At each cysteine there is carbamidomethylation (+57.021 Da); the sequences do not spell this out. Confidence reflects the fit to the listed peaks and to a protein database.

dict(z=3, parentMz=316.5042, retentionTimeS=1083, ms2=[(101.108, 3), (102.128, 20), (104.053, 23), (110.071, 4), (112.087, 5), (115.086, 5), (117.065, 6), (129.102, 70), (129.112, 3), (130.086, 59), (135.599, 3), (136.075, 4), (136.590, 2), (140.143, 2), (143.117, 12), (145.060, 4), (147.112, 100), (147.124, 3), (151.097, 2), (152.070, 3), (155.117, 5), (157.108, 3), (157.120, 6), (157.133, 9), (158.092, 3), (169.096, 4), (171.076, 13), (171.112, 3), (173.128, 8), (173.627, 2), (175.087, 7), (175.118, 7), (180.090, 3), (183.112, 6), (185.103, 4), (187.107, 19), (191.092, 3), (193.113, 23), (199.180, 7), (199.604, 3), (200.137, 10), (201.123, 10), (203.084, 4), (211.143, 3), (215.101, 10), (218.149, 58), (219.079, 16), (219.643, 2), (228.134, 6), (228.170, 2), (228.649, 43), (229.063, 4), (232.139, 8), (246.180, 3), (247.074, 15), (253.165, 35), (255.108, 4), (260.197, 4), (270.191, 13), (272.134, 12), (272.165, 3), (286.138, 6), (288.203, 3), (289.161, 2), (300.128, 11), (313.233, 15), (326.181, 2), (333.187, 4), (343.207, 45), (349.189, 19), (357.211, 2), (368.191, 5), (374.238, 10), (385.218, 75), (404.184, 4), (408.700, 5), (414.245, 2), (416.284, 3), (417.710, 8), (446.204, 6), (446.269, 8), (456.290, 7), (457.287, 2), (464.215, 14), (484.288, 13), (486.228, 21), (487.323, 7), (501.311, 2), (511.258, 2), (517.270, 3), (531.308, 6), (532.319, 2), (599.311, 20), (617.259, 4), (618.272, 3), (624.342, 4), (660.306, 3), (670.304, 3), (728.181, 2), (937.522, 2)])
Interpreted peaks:
m/z 147.112: y1
m/z 385.218: b3
m/z 129.102: y1-H2O
m/z 130.086: y1-NH3
m/z 218.149: y2
m/z 253.165: b2-NH3
m/z 104.053: imm. M
m/z 193.113: b3^2+
m/z 486.228: RDVD internal
m/z 599.311: b5
m/z 349.189: y3
m/z 187.107: DV-CO internal
m/z 219.079: DM-CO internal
m/z 247.074: DM internal
m/z 464.215: y4
m/z 270.191: b2
m/z 484.288: b4
m/z 272.134: RD internal
m/z 215.101: DV internal
m/z 200.137: y2-H2O
m/z 201.123: y2-NH3
m/z 417.710: y7^2+
m/z 456.290: a4
m/z 446.204: y4-H2O
m/z 112.087: imm. R-NH3
m/z 368.191: b3-NH3
m/z 408.700: y7-H2O^2+
m/z 203.084: MA internal
m/z 129.112: imm. R
m/z 135.599: b2^2+
m/z 660.306: y6-H2O
m/z 101.108: imm. K
Likeliest peptide: IRDVDMAK
Certainty: 99%
Next best: none close
Mods: none
Formula: C39H70N12O13S
Calculated monoisotopic mass: 946.4906 Da
Precursor error: +0.2 ppm
Explained intensity: 63%
Cleavages seen: 7 of 7
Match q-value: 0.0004
Observed mass: 946.491 Da

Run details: The digest was prepared with trypsin. These are HCD spectra acquired on Q Exactive.